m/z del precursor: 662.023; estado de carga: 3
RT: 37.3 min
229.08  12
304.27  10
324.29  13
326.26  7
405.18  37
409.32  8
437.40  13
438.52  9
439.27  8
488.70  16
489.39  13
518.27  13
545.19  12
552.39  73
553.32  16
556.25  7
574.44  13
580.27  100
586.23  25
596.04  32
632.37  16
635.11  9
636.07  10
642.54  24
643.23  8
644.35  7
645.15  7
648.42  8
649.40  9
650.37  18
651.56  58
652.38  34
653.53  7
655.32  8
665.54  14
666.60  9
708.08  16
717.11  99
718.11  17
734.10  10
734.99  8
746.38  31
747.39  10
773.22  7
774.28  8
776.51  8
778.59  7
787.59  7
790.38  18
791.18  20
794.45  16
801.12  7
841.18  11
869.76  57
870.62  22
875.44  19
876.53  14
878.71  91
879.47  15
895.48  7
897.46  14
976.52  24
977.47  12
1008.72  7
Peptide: LDPLIIETLTENNLTER (0.99)
Modifications: none; Formula: C86H146N22O31; Monoisotopic mass: 1983.0524 Da; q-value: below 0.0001; Organism: Eubacterium limosum; Measured neutral mass: 1983.047 Da; Residues the ladder does not order: L1-D2, E16-R17
Interpreted peaks: 304.27: y2 +ER; 405.18: y3 +T; 518.27: y4 +L; 632.37: y5 +N; 746.38: y6 +N; 875.44: y7 +E; 976.52: y8 +T; 488.70: y8 2+; 545.19: y9 2+ +L; 596.04: y10 2+ +T; 717.11: y12 2+ +IE; 878.71: y15 2+ +PLI; 229.08: b2 +LD; 326.26: b3 +P; 439.27: b4 +L; 552.39: b5 +I; 665.54: b6 +I; 794.45: b7 +E; 895.48: b8 +T; 1008.72: b9 +L; 734.10: b13 2+; 790.38: b14 2+ +L; 841.18: b15 2+ +T; 648.42: b6-NH3; 776.51: b7-H2O; 553.32: b5 13C; 747.39: y6 13C; 977.47: y8 13C

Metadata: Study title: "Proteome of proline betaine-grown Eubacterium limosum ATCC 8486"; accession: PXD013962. Taxon: Eubacterium limosum. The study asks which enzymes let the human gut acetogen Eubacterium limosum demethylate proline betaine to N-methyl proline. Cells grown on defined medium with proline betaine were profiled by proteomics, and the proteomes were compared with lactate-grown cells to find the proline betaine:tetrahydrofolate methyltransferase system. Experimental condition: strain: ATCC 8486; material: cells; medium: defined medium with 50 mM proline betaine; treatment: growth substrate proline betaine. Enzyme used for proteolysis: trypsin. The instrument used was Orbitrap Fusion. Fragment masses are of low resolution, good to about 0.5 m/z.